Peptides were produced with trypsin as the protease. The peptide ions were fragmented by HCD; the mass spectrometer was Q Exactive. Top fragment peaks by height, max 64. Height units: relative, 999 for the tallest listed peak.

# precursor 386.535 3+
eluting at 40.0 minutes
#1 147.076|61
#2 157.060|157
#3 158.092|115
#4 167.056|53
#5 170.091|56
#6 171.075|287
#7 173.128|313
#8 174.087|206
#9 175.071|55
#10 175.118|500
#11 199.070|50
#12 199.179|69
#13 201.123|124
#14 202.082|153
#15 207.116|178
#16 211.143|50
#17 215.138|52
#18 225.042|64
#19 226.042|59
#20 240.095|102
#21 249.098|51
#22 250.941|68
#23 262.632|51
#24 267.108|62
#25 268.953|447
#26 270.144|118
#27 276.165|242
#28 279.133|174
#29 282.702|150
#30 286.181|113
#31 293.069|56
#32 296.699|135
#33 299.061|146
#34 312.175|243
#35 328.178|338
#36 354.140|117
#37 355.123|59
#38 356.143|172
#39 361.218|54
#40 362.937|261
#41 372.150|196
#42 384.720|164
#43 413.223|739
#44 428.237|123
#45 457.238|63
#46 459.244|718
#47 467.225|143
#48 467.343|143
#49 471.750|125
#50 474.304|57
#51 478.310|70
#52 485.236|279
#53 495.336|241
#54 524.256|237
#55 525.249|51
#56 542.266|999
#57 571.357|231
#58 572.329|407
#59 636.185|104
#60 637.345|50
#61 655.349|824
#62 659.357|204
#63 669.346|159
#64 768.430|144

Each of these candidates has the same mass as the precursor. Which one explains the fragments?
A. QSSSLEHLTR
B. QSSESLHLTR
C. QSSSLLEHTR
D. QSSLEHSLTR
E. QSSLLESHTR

The answer is QSSSLLEHTR, option C.

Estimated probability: 0.99
Assigned peaks:
| m/z | ion |
|---|---|
| 147.076 | internal-SS-CO |
| 157.060 | internal-SS-H2O |
| 158.092 | y1-NH3 |
| 173.128 | internal-SL-CO |
| 175.071 | internal-SS |
| 175.118 | y1 |
| 199.070 | b2-NH3 |
| 201.123 | internal-SL |
| 207.116 | y3^2+ |
| 249.098 | internal-EH-H2O |
| 262.632 | y4-H2O^2+ |
| 267.108 | internal-EH |
| 276.165 | y2 |
| 328.178 | y5^2+ |
| 372.150 | b4-H2O |
| 384.720 | y6^2+ |
| 413.223 | y3 |
| 428.237 | y7^2+ |
| 471.750 | y8^2+ |
| 485.236 | b5-H2O |
| 524.256 | y4-H2O |
| 542.266 | y4 |
| 637.345 | y5-H2O |
| 655.349 | y5 |
| 768.430 | y6 |